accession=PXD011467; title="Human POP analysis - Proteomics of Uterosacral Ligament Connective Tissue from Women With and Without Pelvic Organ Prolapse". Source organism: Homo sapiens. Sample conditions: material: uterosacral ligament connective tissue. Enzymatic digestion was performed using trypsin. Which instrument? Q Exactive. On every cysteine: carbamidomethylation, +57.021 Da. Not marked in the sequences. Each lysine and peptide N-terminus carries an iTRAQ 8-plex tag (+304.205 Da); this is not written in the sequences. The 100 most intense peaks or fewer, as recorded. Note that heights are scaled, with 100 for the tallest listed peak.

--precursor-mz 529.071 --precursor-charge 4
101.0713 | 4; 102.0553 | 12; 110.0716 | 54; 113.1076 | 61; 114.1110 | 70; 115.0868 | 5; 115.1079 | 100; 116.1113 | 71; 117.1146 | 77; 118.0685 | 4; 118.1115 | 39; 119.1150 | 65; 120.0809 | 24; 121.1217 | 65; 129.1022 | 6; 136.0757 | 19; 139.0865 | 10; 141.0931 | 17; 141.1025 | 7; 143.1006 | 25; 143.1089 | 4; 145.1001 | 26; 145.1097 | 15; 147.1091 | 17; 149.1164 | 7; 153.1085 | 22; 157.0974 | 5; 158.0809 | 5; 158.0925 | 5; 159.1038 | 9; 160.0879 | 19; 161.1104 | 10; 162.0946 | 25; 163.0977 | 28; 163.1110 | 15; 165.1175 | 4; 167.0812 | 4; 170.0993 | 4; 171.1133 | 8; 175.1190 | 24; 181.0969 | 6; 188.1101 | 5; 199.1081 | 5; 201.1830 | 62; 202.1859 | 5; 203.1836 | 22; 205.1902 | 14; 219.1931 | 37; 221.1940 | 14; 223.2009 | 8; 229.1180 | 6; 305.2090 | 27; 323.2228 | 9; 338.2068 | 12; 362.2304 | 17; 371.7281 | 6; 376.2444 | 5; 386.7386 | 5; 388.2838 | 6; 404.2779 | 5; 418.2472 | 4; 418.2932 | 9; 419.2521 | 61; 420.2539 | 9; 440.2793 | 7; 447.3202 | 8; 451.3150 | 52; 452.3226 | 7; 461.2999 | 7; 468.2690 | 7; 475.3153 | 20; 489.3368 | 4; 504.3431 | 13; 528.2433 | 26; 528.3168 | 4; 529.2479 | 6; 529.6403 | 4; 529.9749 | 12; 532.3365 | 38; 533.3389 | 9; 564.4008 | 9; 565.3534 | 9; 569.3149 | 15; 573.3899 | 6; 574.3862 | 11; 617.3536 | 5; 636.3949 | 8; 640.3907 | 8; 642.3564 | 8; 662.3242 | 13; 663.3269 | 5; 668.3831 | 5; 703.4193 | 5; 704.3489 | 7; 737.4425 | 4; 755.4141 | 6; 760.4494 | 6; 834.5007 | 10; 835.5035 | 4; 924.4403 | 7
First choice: NILDSKPTANK
Assignment confidence: 99%
Modifications: only the fixed ones
Molecular formula: C72[13C]21H161N24[15N]3O27
Calculated monoisotopic mass: 2112.2671 Da
Explained intensity: 47%
Backbone bonds with an ion: 8 of 10
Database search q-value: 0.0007
Peak annotations: 451.3150: y1, 565.3534: y2, 636.3949: y3, 737.4425: y4, 834.5007: y5, 419.2521: b1, 532.3365: b2, 760.4494: b4, 640.3907: b6^2+, 504.3431: a2, 305.2090: cleaved tag, 113.1076: tag reporter, 114.1110: tag reporter, 115.1079: tag reporter, 116.1113: tag reporter, 117.1146: tag reporter, 118.1115: tag reporter, 119.1150: tag reporter, 121.1217: tag reporter, 420.2539: b1 iso1, 452.3226: y1 iso1, 533.3389: b2 iso1, 835.5035: y5 iso1
Probably mixed in: GIVEESVTGVHR, 3+, precursor 529.63. Ions: 175.1190: y1, 468.2690: y4, 475.3153: b2, 569.3149: y5, 574.3862: b3, 668.3831: y6, 755.4141: y7